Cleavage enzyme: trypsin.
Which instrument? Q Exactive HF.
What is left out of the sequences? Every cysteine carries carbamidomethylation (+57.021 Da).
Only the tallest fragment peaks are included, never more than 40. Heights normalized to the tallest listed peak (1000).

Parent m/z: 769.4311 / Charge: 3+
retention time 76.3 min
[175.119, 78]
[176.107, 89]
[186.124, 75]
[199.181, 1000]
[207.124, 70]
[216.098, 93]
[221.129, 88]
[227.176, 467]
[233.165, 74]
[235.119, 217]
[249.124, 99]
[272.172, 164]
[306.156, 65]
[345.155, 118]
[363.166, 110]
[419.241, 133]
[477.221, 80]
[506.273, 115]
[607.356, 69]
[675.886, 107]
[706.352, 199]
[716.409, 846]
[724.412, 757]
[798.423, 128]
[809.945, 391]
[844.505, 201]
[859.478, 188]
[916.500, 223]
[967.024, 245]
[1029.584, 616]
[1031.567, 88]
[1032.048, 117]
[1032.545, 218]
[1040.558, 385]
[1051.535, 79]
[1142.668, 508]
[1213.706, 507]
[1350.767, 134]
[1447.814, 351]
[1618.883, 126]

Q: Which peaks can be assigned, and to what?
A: 175.119 y1; 272.172 y2; 419.241 y3; 506.273 y4; 716.409 y6; 844.505 y7; 1029.584 y9; 1142.668 y10; 1213.706 y11; 607.356 y11(2+); 1350.767 y12; 675.886 y12(2+); 1447.814 y13; 724.412 y13(2+); 1618.883 y15; 809.945 y15(2+); 916.500 y17(2+); 967.024 y18(2+); 1040.558 y19(2+); 227.176 b2; 1032.048 y19-17(2+); 199.181 a2; 207.124 internal PH-28; 216.098 internal TN; 221.129 internal FT-28; 235.119 internal PH; 249.124 internal FT; 306.156 internal PHA; 345.155 internal FTN-18; 363.166 internal FTN; 1032.545 y19-17(2+) isotope

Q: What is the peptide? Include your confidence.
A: IIFTNVGNPHALGQKPLSFPR - 0.99

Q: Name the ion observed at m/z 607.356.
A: Identity of m/z 607.356: y11(2+) - the last 11 residues (ALGQKPLSFPR), charge 2+.

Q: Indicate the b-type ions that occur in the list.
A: b2.

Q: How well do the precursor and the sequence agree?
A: m/z (calc) = 769.4304; error = +0.8 ppm.

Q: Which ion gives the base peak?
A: Assignment for m/z 199.181: a2, i.e. the first 2 residues (II), charge 1+, minus CO.